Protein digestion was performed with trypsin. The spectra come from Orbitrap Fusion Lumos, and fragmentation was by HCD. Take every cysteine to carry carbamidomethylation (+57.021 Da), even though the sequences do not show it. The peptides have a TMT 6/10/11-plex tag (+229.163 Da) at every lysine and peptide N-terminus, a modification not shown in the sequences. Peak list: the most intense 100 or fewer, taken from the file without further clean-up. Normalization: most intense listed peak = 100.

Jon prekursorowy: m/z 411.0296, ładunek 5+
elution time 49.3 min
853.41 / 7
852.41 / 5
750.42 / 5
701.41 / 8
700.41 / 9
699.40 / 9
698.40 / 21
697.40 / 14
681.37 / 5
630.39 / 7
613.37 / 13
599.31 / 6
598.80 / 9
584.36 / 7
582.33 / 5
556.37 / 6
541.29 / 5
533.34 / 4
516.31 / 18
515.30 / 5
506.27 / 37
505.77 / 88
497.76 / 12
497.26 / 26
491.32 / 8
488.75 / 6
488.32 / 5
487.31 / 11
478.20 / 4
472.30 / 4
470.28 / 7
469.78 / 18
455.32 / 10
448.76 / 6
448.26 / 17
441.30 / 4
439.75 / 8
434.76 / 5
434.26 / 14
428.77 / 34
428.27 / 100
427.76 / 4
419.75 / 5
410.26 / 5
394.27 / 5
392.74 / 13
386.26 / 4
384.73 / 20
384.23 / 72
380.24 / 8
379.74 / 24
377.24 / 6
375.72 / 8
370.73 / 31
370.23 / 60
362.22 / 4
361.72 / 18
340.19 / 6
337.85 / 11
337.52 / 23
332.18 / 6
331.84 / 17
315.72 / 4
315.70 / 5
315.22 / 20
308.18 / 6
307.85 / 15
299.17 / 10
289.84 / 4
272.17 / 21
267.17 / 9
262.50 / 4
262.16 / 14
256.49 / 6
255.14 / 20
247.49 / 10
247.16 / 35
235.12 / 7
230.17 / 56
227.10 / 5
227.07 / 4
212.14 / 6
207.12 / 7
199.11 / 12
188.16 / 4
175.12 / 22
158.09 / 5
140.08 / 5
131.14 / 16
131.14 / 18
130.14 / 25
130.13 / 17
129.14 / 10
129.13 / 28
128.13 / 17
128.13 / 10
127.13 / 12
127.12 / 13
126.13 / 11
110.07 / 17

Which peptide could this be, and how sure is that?
FRPHQDADPEKPR - 99%

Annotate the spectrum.
110.07 immonium H; 126.13 reporter; 127.12 reporter; 127.13 reporter; 128.13 reporter; 128.13 reporter; 129.13 reporter; 129.14 reporter; 130.13 reporter; 130.14 reporter; 131.14 reporter; 131.14 reporter; 158.09 y1-NH3; 175.12 y1; 199.11 int(PE-CO); 207.12 int(PH-CO); 227.10 int(PE); 230.17 tag ion; 235.12 int(PH); 255.14 y2-NH3; 256.49 b4+++; 267.17 b2++; 272.17 y2; 299.17 b5+++; 315.22 y3++; 315.70 b3++; 315.72 y3++ isotope; 337.52 b6+++; 337.85 b6+++ isotope; 375.72 b4-NH3++; 377.24 b1; 379.74 y4++; 380.24 y4++ isotope; 384.23 b4++; 384.73 b4++ isotope; 419.75 y5-NH3++; 428.27 y5++; 428.77 y5++ isotope; 439.75 b5-NH3++; 448.26 b5++; 448.76 b5++ isotope; 455.32 int(KP); 478.20 int(PHQD); 487.31 int(EK); 497.26 b6-NH3++; 497.76 b6-NH3++ isotope; 505.77 b6++; 506.27 b6++ isotope; 516.31 b2-NH3; 533.34 b2; 541.29 b7++; 584.36 int(PEK); 598.80 b8++; 599.31 b8++ isotope; 613.37 b3-NH3; 630.39 b3; 750.42 b4-NH3

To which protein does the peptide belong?
hyaluronoglucosaminidase (CEMIP2, A0A8D0SA02), residues 757 to 769; the same sequence is also encoded elsewhere (other genes: 15).

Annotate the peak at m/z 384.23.
The peak at m/z 384.23 is b4++: the first 4 residues (FRPH), charge 2+.

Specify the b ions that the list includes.
b1, b2, b3, b4, b5, b6, b7 and b8.

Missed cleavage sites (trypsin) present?
Missed cleavages: none.